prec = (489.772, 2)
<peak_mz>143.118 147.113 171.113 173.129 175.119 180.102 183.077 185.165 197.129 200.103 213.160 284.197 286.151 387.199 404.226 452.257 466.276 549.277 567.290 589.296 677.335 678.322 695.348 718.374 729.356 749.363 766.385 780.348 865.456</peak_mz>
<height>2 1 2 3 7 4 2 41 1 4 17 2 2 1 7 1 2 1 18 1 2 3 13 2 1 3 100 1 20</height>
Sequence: IVAQYTQR (99%)
Modifications: none; Molecular formula: C43H71N13O13; Calculated mass: 977.5294 Da; Protein: Superkiller complex protein 3 (Skic3, F8VPK0); Location: 1201-1208; Organism: Mus musculus; Measured neutral mass: 977.529 Da
Explained peaks:
* 175.119 = y1
* 404.226 = y3
* 567.290 = y4
* 695.348 = y5
* 766.385 = y6
* 865.456 = y7
* 213.160 = b2
* 284.197 = b3
* 286.151 = y2-NH3
* 387.199 = y3-NH3
* 549.277 = y4-H2O
* 677.335 = y5-H2O
* 678.322 = y5-NH3
* 749.363 = y6-NH3
* 185.165 = a2
* 143.118 = int. VA-CO
* 171.113 = int. VA
* 200.103 = int. AQ

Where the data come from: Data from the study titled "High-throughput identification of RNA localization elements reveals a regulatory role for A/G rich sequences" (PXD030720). The biological material was derived from Mus musculus. Experimental condition: material: RNA pull-down eluate from differentiated neuronal cell lysate; extract: desthiobiotinylated RNA affinity purification. Protease for the digest: trypsin. Instrument of acquisition: Q Exactive HF. These are deconvoluted peaks, so an ion of higher charge, the precursor included, can appear at its 1+ m/z.